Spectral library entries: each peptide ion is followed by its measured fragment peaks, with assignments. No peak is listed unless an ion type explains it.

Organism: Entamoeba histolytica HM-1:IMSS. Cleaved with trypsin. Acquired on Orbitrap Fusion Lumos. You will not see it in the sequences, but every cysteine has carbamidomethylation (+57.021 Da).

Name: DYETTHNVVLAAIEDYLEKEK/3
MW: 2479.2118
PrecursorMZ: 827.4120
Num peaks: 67
185.128 18 internal LA
185.164 4 internal VL-CO
213.160 5 internal VL
215.139 9 internal IE-CO
239.114 3 internal TH
243.134 10 internal IE
251.103 65 a2
256.166 11 internal LAA
258.145 13 y2-H2O
276.155 11 y2
279.097 26 b2
351.179 4 internal HNV
358.161 7 internal IED
386.240 4 y3-H2O
387.187 3 internal EKE
392.181 5 internal DYL
404.250 30 y3
408.140 16 b3
429.198 4 internal AIED
431.172 6 b7(2+)
450.246 4 internal HNVV
462.736 4 y7(2+)
480.707 21 b8(2+)
515.284 5 y4-H2O
518.252 7 y8-H2O(2+)
521.225 9 internal IEDY
527.259 8 y8(2+)
530.240 27 b9(2+)
533.293 26 y4
578.271 4 b10-NH3(2+)
583.801 14 y9(2+)
586.783 27 b10(2+)
619.319 10 y10(2+)
622.302 18 b11(2+)
646.377 22 y5
654.838 7 y11(2+)
657.819 5 b12(2+)
729.282 4 b6-H2O
747.293 8 b6
809.440 32 y6
861.336 37 b7
906.456 4 y7-H2O
924.467 45 y7
932.408 7 a8
936.000 6 y16(2+)
942.392 4 b8-H2O
960.405 90 b8
1035.498 16 y8-H2O
1037.048 4 y18(2+)
1037.541 8 y18(2+) M+1
1041.461 4 b9-H2O
1042.451 5 b9-NH3
1053.509 84 y8
1059.473 100 b9
1101.569 4 y19(2+)
1166.592 44 y9
1172.557 36 b10
1219.626 3 y10-H2O
1237.630 44 y10
1243.592 26 b11
1290.655 4 y11-H2O
1297.608 4 b12-NH3
1308.667 39 y11
1314.630 38 b12
1421.753 20 y12
1427.727 3 b13
1520.818 7 y13
Posterior probability: 99%

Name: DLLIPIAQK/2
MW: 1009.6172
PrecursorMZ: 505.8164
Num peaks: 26
129.102 12 y1-H2O
130.086 4 y1-NH3
147.113 10 y1
183.149 10 internal IP-CO
199.180 10 internal LL-CO
200.103 4 internal AQ
201.123 89 a2
211.144 8 internal IP
227.175 5 internal LL
229.118 82 b2
257.161 4 y2-H2O
258.145 7 y2-NH3
275.172 7 y2
278.676 7 y5(2+)
282.181 11 internal PIA
324.228 2 internal LIP
329.182 2 y3-NH3
342.202 34 b3
346.208 28 y3
395.266 3 internal IPIA
410.239 12 internal PIAQ
459.294 5 y4
539.320 2 y5-NH3
556.345 100 y5
669.428 27 y6
782.512 16 y7
Posterior probability: 99%

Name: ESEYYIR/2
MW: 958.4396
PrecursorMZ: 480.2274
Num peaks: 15
102.055 20 a1
136.076 45 imm(Y)
158.092 100 y1-NH3
175.119 17 y1
189.087 6 a2
199.071 11 b2-H2O
217.082 3 b2
271.176 3 y2-NH3
288.203 15 y2
328.115 3 b3-H2O
451.266 31 y3
614.328 21 y4
725.359 6 y5-H2O
743.370 12 y5
830.401 7 y6
Posterior probability: 99%

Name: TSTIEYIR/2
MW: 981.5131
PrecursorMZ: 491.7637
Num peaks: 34
112.087 2 imm(R-NH3)
136.076 11 imm(Y)
158.092 4 y1-NH3
161.092 44 a2
171.076 13 b2-H2O
175.119 23 y1
187.144 30 internal TI-CO
189.087 25 b2
197.128 10 internal TI-H2O
215.139 9 internal TI
243.134 5 internal IE
249.160 3 internal YI-CO
262.139 2 a3
271.176 6 y2-NH3
272.124 17 b3-H2O
277.155 2 internal YI
288.203 6 y2
290.134 4 b3
293.113 2 internal EY
344.181 3 internal TIE
347.200 5 y5(2+)
385.209 2 b4-H2O
388.720 2 y6-H2O(2+)
406.198 2 internal IEY
434.239 4 y3-NH3
451.266 32 y3
507.246 2 internal TIEY
562.298 8 y4-H2O
563.287 3 y4-NH3
580.308 100 y4
693.392 61 y5
794.439 73 y6
863.462 4 y7-H2O
881.470 21 y7
Posterior probability: 99%

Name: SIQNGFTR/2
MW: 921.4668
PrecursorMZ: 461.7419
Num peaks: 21
101.071 17 imm(Q)
112.087 2 imm(R-NH3)
120.081 6 imm(F)
158.092 2 y1-NH3
173.128 100 a2
175.119 24 y1
201.123 13 b2
243.109 2 internal QN
259.140 3 y2-NH3
276.167 12 y2
329.182 2 b3
352.677 16 y6-H2O(2+)
361.682 2 y6(2+)
406.208 1 y3-NH3
423.237 4 y3
480.256 14 y4
577.273 5 y5-NH3
594.299 34 y5
704.347 6 y6-H2O
705.331 21 y6-NH3
722.356 65 y6
Posterior probability: 99%